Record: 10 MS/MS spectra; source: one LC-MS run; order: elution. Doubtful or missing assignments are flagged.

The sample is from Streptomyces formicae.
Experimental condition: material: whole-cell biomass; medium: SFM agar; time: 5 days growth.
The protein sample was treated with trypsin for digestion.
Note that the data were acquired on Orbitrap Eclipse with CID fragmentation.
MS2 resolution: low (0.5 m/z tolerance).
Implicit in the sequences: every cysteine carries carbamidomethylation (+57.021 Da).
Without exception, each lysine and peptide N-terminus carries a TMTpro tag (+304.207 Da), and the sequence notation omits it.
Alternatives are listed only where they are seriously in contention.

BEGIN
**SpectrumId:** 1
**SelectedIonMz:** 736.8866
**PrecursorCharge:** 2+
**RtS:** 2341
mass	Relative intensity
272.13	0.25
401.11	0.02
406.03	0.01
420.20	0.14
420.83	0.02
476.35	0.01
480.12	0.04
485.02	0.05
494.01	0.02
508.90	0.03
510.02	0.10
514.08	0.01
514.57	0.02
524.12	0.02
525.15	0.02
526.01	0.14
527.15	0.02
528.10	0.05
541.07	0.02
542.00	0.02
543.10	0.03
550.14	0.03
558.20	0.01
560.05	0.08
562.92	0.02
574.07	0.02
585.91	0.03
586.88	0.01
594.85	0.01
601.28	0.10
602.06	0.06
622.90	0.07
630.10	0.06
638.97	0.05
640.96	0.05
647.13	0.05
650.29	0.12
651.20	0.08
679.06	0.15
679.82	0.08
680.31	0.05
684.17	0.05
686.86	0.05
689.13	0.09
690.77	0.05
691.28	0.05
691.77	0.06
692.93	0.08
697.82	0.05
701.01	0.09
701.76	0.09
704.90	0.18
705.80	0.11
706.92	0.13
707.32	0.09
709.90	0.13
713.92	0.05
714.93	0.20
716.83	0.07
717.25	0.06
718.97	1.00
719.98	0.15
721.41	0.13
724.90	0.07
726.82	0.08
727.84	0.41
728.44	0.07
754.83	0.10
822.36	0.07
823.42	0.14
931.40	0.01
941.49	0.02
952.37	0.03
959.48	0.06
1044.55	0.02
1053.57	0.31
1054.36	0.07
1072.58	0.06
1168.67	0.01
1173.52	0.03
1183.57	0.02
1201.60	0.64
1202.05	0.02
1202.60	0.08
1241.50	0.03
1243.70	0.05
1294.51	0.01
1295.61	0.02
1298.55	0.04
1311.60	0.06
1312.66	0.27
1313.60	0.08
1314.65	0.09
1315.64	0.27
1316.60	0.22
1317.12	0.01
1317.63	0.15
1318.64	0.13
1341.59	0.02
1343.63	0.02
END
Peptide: DTEATHIEPR (0.99)
Protein match: tRNA-dependent lipid II--amino acid ligase (KY5_4039, A0A291QC39); Neutral mass: 1471.759 Da; Residues the ladder does not order: none
What each peak is:
- 272.13: y2
- 420.20: b1
- 601.28: b8++
- 650.29: b3
- 721.41: b4
- 727.84: parent-H2O++
- 822.36: b5
- 823.42: y7
- 952.37: y8
- 959.48: b6
- 1053.57: y9
- 1072.58: b7
- 1183.57: b8-H2O
- 1201.60: b8
- 1298.55: b9

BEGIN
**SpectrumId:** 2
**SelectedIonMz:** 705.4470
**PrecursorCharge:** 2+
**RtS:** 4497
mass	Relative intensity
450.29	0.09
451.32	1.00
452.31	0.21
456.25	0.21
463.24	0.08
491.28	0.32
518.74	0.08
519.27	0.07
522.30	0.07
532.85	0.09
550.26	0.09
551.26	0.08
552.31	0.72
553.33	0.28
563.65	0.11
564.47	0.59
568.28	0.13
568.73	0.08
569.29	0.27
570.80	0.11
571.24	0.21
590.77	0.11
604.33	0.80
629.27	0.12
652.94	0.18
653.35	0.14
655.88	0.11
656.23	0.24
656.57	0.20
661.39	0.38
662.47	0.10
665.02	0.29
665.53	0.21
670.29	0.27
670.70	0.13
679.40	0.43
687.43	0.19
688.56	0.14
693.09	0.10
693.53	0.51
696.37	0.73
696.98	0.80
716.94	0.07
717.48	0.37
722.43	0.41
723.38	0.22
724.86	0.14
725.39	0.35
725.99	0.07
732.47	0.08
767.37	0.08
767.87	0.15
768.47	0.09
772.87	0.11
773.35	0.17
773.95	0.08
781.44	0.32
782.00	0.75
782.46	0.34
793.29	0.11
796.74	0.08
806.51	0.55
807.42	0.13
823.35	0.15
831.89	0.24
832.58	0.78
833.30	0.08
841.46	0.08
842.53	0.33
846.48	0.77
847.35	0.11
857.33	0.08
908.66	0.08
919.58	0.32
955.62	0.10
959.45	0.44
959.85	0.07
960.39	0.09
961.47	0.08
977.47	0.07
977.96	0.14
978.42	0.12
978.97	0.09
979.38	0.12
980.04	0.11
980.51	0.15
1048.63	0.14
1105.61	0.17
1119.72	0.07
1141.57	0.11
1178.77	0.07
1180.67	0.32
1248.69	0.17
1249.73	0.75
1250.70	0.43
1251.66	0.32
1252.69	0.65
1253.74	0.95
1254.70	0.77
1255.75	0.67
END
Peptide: GEILELK (0.50); else GELLELK (0.50)
Neutral mass: 1408.879 Da
What each peak is (top candidate):
- 451.32: y1
- 452.31: y1 isotope
- 463.24: a2
- 491.28: b2
- 564.47: y2
- 604.33: b3
- 693.53: y3
- 696.37: parent-H2O++
- 717.48: b4
- 806.51: y4
- 807.42: y4 isotope
- 846.48: b5
- 847.35: b5 isotope
- 919.58: y5
- 1048.63: y6

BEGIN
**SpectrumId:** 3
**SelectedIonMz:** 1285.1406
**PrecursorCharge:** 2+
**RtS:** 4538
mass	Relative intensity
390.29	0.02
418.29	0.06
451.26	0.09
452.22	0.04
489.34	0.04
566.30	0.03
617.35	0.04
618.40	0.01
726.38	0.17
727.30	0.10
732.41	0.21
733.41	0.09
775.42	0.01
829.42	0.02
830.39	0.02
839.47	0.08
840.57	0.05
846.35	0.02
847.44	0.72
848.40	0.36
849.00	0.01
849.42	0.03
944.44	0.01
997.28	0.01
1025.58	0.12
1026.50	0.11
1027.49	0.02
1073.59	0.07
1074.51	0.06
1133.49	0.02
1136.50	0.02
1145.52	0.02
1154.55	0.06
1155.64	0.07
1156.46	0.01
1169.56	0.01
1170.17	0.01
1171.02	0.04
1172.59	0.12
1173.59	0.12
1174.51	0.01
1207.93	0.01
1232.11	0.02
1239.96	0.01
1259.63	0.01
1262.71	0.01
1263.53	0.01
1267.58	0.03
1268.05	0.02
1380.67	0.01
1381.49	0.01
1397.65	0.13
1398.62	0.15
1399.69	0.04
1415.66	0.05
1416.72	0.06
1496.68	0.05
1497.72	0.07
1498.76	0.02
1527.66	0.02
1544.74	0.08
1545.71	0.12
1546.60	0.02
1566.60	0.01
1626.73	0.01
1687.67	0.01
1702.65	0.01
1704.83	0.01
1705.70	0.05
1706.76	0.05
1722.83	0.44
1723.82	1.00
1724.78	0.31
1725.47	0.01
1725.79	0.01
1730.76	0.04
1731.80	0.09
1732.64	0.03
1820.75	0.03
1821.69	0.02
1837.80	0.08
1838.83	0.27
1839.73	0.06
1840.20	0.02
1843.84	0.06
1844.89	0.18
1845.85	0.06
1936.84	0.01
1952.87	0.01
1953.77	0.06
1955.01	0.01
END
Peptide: LAQDDPEVNEEWICDK (0.99)
Protein match: NADH-quinone oxidoreductase (KY5_4713, A0A291QDF5); Neutral mass: 2568.267 Da; Residues the ladder does not order: P6-E7, N9-E10
What each peak is:
- 418.29: b1
- 451.26: y1
- 489.34: b2
- 566.30: y2
- 617.35: b3
- 618.40: b3 isotope
- 726.38: y3
- 727.30: y3 isotope
- 732.41: b4
- 733.41: b4 isotope
- 839.47: y4
- 840.57: y4 isotope
- 847.44: b5
- 848.40: b5 isotope
- 1025.58: y5
- 1073.59: b7
- 1074.51: b7 isotope
- 1155.64: b8-NH3
- 1156.46: b8-NH3 isotope
- 1172.59: b8
- 1397.65: y8
- 1398.62: b10-NH3
- 1399.69: b10-NH3 isotope
- 1415.66: b10
- 1496.68: y9
- 1527.66: b11-NH3
- 1544.74: b11
- 1722.83: y11
- 1730.76: b12
- 1820.75: y12-NH3
- 1821.69: y12-NH3 isotope
- 1837.80: y12
- 1843.84: b13

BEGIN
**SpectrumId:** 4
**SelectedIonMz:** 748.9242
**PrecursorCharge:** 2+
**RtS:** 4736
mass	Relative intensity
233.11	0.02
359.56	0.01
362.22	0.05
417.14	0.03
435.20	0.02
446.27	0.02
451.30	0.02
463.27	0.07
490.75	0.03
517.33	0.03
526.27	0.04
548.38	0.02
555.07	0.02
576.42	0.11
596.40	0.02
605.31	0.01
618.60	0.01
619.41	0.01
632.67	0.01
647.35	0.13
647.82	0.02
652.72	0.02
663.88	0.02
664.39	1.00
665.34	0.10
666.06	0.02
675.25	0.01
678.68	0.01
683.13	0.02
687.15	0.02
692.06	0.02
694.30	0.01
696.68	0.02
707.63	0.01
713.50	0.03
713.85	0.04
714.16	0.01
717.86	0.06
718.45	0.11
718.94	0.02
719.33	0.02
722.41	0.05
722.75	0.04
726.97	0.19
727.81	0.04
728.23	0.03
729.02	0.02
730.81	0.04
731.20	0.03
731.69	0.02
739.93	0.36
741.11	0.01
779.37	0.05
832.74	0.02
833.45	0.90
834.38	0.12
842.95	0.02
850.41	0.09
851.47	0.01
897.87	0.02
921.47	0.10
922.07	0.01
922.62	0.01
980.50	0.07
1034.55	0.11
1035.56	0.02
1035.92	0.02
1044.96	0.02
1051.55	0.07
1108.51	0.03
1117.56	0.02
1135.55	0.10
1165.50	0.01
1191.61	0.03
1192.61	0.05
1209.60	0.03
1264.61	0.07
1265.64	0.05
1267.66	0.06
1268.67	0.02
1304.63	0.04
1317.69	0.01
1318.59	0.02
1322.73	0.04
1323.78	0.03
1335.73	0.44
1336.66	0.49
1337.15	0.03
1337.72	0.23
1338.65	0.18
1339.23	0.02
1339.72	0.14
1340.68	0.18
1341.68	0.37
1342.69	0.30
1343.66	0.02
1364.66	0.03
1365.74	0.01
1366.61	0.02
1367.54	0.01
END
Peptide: GTLAADFAGTLR (0.99)
Protein match: Htaa domain-containing protein (KY5_2269c, A0A291Q726); Neutral mass: 1495.834 Da; Residues the ladder does not order: none
What each peak is:
- 362.22: b1
- 446.27: y4
- 463.27: b2
- 517.33: y5
- 548.38: a3
- 576.42: b3
- 647.35: b4
- 664.39: y6
- 665.34: y6 isotope
- 718.45: b5
- 739.93: parent-H2O++
- 779.37: y7
- 833.45: b6
- 834.38: b6 isotope
- 850.41: y8
- 851.47: y8 isotope
- 921.47: y9
- 980.50: b7
- 1034.55: y10
- 1035.56: y10 isotope
- 1051.55: b8
- 1108.51: b9
- 1117.56: y11-H2O
- 1135.55: y11
- 1191.61: b10-H2O
- 1192.61: b10-NH3
- 1209.60: b10
- 1304.63: b11-H2O
- 1322.73: b11
- 1323.78: b11 isotope

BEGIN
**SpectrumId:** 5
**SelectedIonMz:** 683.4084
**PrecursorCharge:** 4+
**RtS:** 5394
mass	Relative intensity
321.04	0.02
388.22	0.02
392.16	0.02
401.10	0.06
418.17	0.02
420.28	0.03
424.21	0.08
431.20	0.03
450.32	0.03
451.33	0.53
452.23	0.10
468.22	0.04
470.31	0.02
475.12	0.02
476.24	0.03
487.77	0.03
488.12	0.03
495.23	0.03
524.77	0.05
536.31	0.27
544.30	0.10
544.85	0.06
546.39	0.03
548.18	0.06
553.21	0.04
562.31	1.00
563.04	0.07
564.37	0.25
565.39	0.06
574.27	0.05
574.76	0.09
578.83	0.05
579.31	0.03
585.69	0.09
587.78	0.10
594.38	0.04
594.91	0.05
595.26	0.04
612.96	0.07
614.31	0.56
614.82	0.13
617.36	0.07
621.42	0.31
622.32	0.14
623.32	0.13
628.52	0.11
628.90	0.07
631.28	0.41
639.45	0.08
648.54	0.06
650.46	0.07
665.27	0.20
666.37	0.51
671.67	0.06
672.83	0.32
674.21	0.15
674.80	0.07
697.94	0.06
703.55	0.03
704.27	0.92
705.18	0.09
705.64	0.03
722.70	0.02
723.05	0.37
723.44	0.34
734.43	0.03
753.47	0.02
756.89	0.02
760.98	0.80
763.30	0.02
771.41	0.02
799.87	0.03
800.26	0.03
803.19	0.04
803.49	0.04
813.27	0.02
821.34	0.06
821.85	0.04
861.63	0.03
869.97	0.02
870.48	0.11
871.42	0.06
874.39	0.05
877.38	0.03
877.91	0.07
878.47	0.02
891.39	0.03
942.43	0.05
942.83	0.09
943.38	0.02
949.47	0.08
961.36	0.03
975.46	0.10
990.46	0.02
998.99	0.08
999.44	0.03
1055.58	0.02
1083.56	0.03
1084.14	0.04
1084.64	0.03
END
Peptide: EELSGEPYKLELIGLK (0.99)
Protein match: Threonine--tRNA ligase (thrS, A0A291Q4A5); Neutral mass: 2729.604 Da; Residues the ladder does not order: E1-E2, L3-E6, P7-E11
What each peak is:
- 451.33: y1
- 452.23: y1 isotope
- 564.37: y2
- 565.39: y2 isotope
- 621.42: y3
- 622.32: y3 isotope
- 723.44: y14+++
- 734.43: y4
- 942.83: b11++
- 949.47: b6

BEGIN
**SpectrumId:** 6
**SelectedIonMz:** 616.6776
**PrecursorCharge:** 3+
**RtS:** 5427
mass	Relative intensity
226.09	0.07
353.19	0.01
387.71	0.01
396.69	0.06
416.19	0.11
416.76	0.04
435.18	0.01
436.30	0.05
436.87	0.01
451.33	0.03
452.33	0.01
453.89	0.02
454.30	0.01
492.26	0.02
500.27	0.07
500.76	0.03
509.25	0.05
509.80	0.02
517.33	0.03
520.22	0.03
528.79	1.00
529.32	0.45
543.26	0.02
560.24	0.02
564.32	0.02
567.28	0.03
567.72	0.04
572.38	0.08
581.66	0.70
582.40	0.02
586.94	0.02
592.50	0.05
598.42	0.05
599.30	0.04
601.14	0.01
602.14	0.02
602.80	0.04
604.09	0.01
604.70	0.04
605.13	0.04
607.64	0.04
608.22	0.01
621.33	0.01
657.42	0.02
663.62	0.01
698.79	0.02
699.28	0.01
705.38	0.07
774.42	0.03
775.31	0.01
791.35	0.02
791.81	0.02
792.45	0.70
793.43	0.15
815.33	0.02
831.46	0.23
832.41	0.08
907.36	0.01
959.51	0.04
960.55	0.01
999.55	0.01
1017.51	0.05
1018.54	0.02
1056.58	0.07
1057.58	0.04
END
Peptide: TADLSPQPLDAFLR (0.99)
Protein match: Neprosin PEP catalytic domain-containing protein (KY5_7519, A0A291QLY1); Neutral mass: 1847.011 Da; Residues the ladder does not order: T1-L4, P8-R14
What each peak is:
- 416.19: y7++
- 500.27: b7-H2O++
- 509.25: b7++
- 528.79: y9++
- 564.32: a3
- 572.38: y10++
- 705.38: b4
- 774.42: b5-H2O
- 775.31: b5-H2O isotope
- 792.45: b5
- 793.43: b5 isotope
- 831.46: y7
- 832.41: y7 isotope
- 959.51: y8
- 960.55: y8 isotope
- 1017.51: b7
- 1018.54: b7 isotope
- 1056.58: y9
- 1057.58: y9 isotope

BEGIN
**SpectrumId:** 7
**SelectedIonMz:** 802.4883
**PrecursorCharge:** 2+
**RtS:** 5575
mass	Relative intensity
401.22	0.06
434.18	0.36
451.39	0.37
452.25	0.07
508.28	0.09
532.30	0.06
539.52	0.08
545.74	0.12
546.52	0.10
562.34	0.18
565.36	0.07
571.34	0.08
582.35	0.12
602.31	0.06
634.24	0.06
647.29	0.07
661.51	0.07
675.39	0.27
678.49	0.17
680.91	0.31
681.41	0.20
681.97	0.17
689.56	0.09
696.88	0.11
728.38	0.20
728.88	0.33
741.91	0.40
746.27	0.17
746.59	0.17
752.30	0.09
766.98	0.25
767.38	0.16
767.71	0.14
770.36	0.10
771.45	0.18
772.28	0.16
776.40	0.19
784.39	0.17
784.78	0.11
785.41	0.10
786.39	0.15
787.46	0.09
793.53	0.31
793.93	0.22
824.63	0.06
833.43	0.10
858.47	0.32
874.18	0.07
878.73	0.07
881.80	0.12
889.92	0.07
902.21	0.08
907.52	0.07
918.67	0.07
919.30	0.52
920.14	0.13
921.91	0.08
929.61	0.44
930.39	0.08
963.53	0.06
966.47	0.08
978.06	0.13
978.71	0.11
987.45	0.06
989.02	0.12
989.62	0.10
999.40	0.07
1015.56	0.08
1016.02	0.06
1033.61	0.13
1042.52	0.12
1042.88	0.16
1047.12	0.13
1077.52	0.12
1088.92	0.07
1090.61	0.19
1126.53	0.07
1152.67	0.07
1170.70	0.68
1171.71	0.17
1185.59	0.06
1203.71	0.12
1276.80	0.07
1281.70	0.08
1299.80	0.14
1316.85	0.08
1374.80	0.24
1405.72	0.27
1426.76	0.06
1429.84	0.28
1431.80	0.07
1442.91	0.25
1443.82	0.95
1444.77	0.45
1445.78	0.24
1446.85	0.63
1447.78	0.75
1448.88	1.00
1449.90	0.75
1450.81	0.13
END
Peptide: EQLASSLGLLIR (0.99)
Protein match: NADPH:quinone oxidoreductase (KY5_5705, A0A291QH04); Neutral mass: 1602.962 Da; Residues the ladder does not order: S6-L7
What each peak is:
- 401.22: y3
- 434.18: b1
- 562.34: b2
- 571.34: y5
- 647.29: a3
- 675.39: b3
- 728.38: b4-H2O
- 771.45: y7
- 793.53: parent-H2O++
- 833.43: b5
- 858.47: y8
- 929.61: y9
- 1015.56: b7-H2O
- 1033.61: b7
- 1042.52: y10
- 1090.61: b8
- 1152.67: y11-H2O
- 1170.70: y11
- 1171.71: y11 isotope
- 1185.59: b9-H2O
- 1203.71: b9
- 1299.80: b10-NH3
- 1316.85: b10
- 1429.84: b11

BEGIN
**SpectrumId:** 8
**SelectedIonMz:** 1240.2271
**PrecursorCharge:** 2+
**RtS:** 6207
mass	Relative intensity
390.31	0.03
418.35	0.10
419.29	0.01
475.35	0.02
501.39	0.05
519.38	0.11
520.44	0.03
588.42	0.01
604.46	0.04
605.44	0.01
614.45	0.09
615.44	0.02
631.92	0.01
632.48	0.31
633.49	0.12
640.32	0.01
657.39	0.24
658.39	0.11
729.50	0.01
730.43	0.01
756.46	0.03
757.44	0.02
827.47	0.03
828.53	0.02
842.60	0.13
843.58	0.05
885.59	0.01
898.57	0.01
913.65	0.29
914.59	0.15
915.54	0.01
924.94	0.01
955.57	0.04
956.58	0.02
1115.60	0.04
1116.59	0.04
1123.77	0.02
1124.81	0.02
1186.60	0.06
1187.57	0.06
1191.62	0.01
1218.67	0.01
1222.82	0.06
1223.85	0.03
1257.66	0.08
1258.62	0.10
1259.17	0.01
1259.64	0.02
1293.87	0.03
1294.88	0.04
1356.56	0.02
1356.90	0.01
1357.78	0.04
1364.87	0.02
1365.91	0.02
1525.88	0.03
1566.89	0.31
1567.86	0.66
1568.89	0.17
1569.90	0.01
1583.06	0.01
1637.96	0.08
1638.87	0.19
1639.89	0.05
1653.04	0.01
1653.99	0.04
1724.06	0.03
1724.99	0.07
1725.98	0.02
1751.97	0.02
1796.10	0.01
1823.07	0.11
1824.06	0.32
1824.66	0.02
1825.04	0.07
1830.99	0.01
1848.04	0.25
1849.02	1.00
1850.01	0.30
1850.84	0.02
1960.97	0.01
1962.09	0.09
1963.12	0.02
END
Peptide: ITLPLAPLVAACGAAVPQLSGR (0.99)
Neutral mass: 2478.440 Da; Residues the ladder does not order: P7-L8, P17-R22
What each peak is:
- 390.31: a1
- 418.35: b1
- 419.29: b1 isotope
- 501.39: b2-H2O
- 519.38: b2
- 520.44: b2 isotope
- 604.46: a3
- 614.45: b3-H2O
- 615.44: b3-H2O isotope
- 632.48: b3
- 633.49: b3 isotope
- 657.39: y6
- 658.39: y6 isotope
- 729.50: b4
- 756.46: y7
- 757.44: y7 isotope
- 827.47: y8
- 828.53: y8 isotope
- 842.60: b5
- 843.58: b5 isotope
- 898.57: y9
- 913.65: b6
- 914.59: b6 isotope
- 955.57: y10
- 956.58: y10 isotope
- 1115.60: y11
- 1123.77: b8
- 1124.81: b8 isotope
- 1186.60: y12
- 1222.82: b9
- 1223.85: b9 isotope
- 1257.66: y13
- 1293.87: b10
- 1364.87: b11
- 1566.89: y16
- 1637.96: y17
- 1653.04: b14
- 1724.06: b15
- 1823.07: b16
- 1848.04: y19

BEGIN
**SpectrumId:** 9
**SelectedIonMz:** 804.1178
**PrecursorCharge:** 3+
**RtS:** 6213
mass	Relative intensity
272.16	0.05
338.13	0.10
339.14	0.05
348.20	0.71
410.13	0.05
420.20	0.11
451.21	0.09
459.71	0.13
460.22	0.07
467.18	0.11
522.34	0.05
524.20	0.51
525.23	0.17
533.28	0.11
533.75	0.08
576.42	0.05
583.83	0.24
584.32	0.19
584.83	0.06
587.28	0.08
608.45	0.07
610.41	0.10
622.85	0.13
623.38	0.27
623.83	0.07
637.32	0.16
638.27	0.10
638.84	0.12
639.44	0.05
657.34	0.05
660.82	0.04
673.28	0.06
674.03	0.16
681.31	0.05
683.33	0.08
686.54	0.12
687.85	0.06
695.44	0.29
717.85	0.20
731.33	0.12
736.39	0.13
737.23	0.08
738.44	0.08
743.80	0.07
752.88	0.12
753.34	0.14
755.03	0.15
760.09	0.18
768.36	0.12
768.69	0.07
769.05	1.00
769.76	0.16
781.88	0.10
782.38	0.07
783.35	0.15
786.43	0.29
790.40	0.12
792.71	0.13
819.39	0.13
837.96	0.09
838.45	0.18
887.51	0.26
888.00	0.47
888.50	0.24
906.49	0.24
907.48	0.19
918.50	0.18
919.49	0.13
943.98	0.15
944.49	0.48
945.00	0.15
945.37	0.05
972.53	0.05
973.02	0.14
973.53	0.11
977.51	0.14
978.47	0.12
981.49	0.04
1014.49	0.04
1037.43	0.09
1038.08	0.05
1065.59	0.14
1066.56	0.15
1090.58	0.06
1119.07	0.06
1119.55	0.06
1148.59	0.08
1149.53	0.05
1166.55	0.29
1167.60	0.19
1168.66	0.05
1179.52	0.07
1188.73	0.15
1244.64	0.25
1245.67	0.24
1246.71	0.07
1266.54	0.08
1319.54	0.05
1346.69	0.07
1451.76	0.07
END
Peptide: TAVGDAVFTPGLAGLVLGEYR (0.99)
Protein match: Putative two-component system response regulator (KY5_2103c, A0A291Q5W1); Neutral mass: 2409.332 Da; Residues the ladder does not order: T1-V3, G4-A6, P10-G11, Y20-R21
What each peak is:
- 338.13: y2
- 467.18: y3
- 524.20: y4
- 525.23: y4 isotope
- 576.42: b3
- 622.85: y12++
- 637.32: y5
- 660.82: b11++
- 673.28: y13++
- 717.85: b12++
- 736.39: y6
- 737.23: y6 isotope
- 752.88: b13++
- 781.88: b14++
- 819.39: b6
- 838.45: b15++
- 888.00: b16++
- 906.49: y8
- 918.50: b7
- 919.49: b7 isotope
- 944.49: b17++
- 973.02: b18++
- 977.51: y9
- 1065.59: b8
- 1090.58: y10
- 1148.59: b9-H2O
- 1149.53: b9-H2O isotope
- 1166.55: b9
- 1167.60: b9 isotope
- 1244.64: y12

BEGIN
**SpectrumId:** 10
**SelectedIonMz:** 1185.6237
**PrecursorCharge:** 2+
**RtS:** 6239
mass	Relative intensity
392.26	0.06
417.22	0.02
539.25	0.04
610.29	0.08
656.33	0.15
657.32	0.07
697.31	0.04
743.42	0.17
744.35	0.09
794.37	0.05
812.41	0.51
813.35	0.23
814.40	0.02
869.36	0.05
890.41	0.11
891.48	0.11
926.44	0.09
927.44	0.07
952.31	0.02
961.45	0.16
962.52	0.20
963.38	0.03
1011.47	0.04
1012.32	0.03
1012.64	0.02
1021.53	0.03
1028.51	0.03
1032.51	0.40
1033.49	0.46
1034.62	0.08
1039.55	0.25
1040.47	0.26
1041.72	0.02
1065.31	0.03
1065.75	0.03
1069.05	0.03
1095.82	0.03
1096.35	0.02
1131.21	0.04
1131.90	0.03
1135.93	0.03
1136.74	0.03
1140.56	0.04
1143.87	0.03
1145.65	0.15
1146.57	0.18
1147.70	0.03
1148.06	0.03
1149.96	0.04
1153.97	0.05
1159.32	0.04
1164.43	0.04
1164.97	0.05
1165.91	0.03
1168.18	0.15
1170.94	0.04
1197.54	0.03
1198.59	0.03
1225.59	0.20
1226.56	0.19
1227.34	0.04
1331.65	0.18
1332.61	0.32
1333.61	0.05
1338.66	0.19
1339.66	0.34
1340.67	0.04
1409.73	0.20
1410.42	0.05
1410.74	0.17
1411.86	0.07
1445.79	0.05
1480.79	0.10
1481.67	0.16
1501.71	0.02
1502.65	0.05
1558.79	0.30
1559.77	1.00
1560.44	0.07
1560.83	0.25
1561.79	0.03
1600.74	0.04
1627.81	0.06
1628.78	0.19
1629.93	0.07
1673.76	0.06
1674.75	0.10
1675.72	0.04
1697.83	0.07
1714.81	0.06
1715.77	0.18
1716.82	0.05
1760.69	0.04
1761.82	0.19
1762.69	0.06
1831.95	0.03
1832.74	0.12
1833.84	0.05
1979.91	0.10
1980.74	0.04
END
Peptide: SFASDGGLWIAAFSPAAIER (0.99)
Protein match: Phosphoserine aminotransferase (serC, A0A291QAX7); Neutral mass: 2369.233 Da; Residues the ladder does not order: P15-A17, I18-R20
What each peak is:
- 392.26: b1
- 417.22: y3
- 539.25: b2
- 610.29: b3
- 656.33: y6
- 657.32: y6 isotope
- 697.31: b4
- 743.42: y7
- 744.35: y7 isotope
- 794.37: b5-H2O
- 812.41: b5
- 813.35: b5 isotope
- 869.36: b6
- 890.41: y8
- 926.44: b7
- 961.45: y9
- 1011.47: a8
- 1021.53: b8-H2O
- 1032.51: y10
- 1039.55: b8
- 1145.65: y11
- 1197.54: a9
- 1225.59: b9
- 1226.56: b9 isotope
- 1331.65: y12
- 1338.66: b10
- 1409.73: b11
- 1480.79: b12
- 1501.71: y14
- 1558.79: y15
- 1627.81: b13
- 1673.76: y16
- 1714.81: b14
- 1831.95: y18